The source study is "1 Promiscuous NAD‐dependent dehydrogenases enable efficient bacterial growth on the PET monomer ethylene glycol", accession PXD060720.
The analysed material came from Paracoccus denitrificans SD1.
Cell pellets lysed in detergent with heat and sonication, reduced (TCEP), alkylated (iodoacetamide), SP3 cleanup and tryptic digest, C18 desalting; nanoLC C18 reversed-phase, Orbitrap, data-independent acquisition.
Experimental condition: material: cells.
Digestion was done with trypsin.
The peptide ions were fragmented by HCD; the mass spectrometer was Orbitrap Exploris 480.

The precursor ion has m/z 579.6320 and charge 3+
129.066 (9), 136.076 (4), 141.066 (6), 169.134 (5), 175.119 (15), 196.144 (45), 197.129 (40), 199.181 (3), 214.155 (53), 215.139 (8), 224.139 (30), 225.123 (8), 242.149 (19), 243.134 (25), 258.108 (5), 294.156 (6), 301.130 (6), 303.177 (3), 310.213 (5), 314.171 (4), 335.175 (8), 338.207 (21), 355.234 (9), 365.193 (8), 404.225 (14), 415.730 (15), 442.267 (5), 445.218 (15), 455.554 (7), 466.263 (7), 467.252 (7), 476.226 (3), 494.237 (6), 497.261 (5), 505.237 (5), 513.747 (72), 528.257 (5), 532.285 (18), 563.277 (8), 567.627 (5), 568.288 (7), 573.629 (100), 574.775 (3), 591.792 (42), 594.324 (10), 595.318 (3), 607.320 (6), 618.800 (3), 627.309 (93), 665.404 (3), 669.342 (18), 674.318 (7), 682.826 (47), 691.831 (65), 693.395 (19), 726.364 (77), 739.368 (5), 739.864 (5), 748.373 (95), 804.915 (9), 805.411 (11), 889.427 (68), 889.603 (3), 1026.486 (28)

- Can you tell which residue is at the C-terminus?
  Arginine, written R.

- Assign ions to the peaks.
  175.119  y1
303.177  y2
404.225  y3
532.285  y4
669.342  y5
335.175  y5++
726.364  y6
889.427  y7
445.218  y7++
1026.486  y8
513.747  y8++
563.277  y9++
591.792  y10++
627.309  y11++
691.831  y12++
748.373  y13++
804.915  y14++
242.149  b2
355.234  b3
505.237  y8-NH3++
618.800  y11-NH3++
682.826  y12-H2O++
739.368  y13-H2O++
739.864  y13-NH3++
224.139  b2-H2O
225.123  b2-NH3
338.207  b3-NH3
466.263  b4-H2O
467.252  b4-NH3
594.324  b6-H2O
693.395  b7-H2O
415.730  b8-H2O++
497.261  b9-H2O++
214.155  a2
573.629  prec-H2O+++
129.066  internal AG
215.139  internal LE-CO
243.134  internal LE
258.108  internal EAG
294.156  internal GVH
301.130  internal HY
314.171  internal LEA
365.193  internal AGVH
136.076  immonium Y
805.411  y14++ isotope

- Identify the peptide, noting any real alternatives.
  QLLEAGVHYGHQTQR, probability 0.99

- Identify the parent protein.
  Small ribosomal subunit protein uS2 (rpsB, A1B8E9), residues 12 to 26.

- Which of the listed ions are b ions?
  b2 and b3.

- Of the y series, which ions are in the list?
  y1, y2, y3, y4, y5, y6, y7, y8, y9, y10, y11, y12, y13 and y14.

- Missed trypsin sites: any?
  None were missed.